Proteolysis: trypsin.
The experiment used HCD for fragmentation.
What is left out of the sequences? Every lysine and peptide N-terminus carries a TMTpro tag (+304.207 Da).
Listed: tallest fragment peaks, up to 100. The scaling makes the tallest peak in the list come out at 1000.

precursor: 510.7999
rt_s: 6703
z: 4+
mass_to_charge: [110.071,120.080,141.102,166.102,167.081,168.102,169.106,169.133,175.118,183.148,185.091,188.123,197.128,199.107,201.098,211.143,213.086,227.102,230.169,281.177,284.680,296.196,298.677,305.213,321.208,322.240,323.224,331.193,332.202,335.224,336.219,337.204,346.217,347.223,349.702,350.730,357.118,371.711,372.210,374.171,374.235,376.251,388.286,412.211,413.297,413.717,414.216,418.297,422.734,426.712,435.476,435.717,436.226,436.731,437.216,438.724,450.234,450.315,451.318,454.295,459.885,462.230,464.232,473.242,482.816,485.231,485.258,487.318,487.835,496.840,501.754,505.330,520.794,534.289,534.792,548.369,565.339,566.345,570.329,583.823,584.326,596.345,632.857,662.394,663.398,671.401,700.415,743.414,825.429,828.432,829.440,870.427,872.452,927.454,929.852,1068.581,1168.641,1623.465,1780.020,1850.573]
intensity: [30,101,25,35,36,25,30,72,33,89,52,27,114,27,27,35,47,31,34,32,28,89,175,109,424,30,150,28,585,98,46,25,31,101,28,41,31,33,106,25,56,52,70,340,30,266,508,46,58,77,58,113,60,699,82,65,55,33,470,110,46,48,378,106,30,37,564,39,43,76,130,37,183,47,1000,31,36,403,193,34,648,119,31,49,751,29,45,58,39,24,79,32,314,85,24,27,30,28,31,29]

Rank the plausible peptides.
GPHFEPVVPLPDK
Match confidence: 0.99

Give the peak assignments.
ion	m/z
immonium H	110.07
immonium F	120.08
internal PV-CO	169.13
internal PL-CO	183.15
internal PD-CO	185.09
internal PV	197.13
internal EP-CO	199.11
internal PL	211.14
internal PD	213.09
internal EP	227.10
internal PVV	296.20
b3(2+)	298.68
cleaved tag	305.21
y3(2+)	332.20
b4(2+)	372.21
internal FEP	374.17
b5(2+)	436.73
y1	451.32
b6(2+)	485.26
b7(2+)	534.79
y2	566.35
b8(2+)	584.33
b3	596.35
b9(2+)	632.86
y3	663.40
b4	743.41
b5	872.45
b7	1068.58

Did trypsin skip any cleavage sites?
There are none.

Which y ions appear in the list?
y1, y2 and y3.